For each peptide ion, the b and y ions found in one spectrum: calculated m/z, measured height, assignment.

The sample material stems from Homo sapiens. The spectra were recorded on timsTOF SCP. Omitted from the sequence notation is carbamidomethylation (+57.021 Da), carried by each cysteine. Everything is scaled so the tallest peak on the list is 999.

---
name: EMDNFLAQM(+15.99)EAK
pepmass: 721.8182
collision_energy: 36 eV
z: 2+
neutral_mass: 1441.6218
mz: [490.1602, 622.2865, 693.3236, 806.4077, 953.4761, 1182.5459]
rel_int: [557, 956, 742, 999, 757, 614]
label: ["b4", "y5", "y6", "y7", "y8", "y10"]

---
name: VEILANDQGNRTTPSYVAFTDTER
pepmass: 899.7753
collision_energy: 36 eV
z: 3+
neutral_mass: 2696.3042
mz: [229.1183, 342.2024, 405.2092, 455.2864, 469.7325, 520.2361, 526.3235, 621.2839, 640.3665, 643.3066, 656.3362, 693.8304, 706.8600, 755.3934, 768.3522, 798.9025, 839.3894, 880.4341, 883.4520, 907.9370, 929.9683, 938.4578, 965.4869, 971.9663, 1029.4797, 1039.0211, 1054.5164, 1086.5012, 1101.5211, 1122.0198, 1178.5619, 1210.6174, 1285.6060, 1412.7129]
rel_int: [329, 502, 279, 636, 502, 307, 999, 312, 519, 815, 703, 502, 441, 273, 441, 564, 631, 430, 497, 307, 452, 285, 848, 413, 391, 357, 407, 218, 340, 469, 491, 385, 385, 564]
label: ["b2", "b3", "y3", "b4", "y8++", "y4", "b5", "y5", "b6", "y11++", "b12++", "y12++", "b13++", "b7", "y6", "b15++", "y7", "b16++", "b8", "y16++", "b17++", "y8", "b18++", "y17++", "y18++", "b19++", "b10", "y19++", "y9", "y20++", "y21++", "b11", "y11", "b13"]

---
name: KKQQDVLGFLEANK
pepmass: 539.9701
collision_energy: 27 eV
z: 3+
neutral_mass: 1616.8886
mz: [332.1928, 364.2085, 385.2558, 420.7505, 446.2504, 461.2354, 513.3143, 522.7955, 574.3195, 579.3375, 628.3413, 721.3879, 727.4097, 778.4094, 840.4938, 891.4935, 897.5153, 1044.5836]
rel_int: [300, 999, 284, 428, 481, 571, 37, 608, 794, 362, 341, 103, 432, 979, 247, 354, 456, 148]
label: ["y3", "b6++", "b3", "b7++", "y8++", "y4", "b4", "b9++", "y5", "b10++", "b5", "y6", "b6", "y7", "b7", "y8", "b8", "b9"]

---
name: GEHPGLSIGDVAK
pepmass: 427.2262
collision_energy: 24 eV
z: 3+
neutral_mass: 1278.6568
mz: [317.2183, 324.1302, 432.2453, 478.2045, 489.2668, 591.2885, 602.3508, 678.3206, 689.3828, 848.4261]
rel_int: [403, 560, 474, 355, 999, 379, 355, 877, 328, 308]
label: ["y3", "b3", "y4", "b5", "y5", "b6", "y6", "b7", "y7", "b9"]

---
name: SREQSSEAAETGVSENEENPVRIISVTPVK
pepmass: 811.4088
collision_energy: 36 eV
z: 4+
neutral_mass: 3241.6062
mz: [338.1565, 343.2340, 402.6778, 473.7149, 588.7600, 617.2708, 630.3821, 666.8049, 675.3057, 710.3210, 804.3482, 875.3854, 912.4967, 946.4225, 956.0128, 1034.0576, 1084.5815, 1149.1028]
rel_int: [536, 855, 927, 674, 523, 590, 505, 734, 686, 999, 193, 331, 505, 247, 578, 590, 656, 578]
label: ["b6++", "y3", "b7++", "b9++", "b11++", "b12++", "y6", "b13++", "b6", "b14++", "b7", "b8", "y16++", "b9", "y17++", "y19++", "y20++", "y21++"]

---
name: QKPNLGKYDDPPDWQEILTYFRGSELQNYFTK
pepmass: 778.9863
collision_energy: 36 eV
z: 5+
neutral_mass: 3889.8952
mz: [395.2289, 468.2565, 558.2922, 580.2908, 581.3406, 628.8171, 672.3351, 677.3435, 734.8570, 745.3754, 800.3937, 826.9070, 827.8967, 877.4308, 891.9259, 913.4778, 933.9729, 956.4472, 990.5149, 1055.0363]
rel_int: [523, 768, 544, 843, 442, 897, 679, 476, 945, 918, 353, 673, 999, 775, 367, 333, 781, 673, 775, 380]
label: ["y3", "b4", "y4", "b10++", "b5", "b11++", "y5", "b12++", "b13++", "y12++", "y6", "y13++", "b14++", "y14++", "b15++", "y7", "y15++", "b16++", "y16++", "y17++"]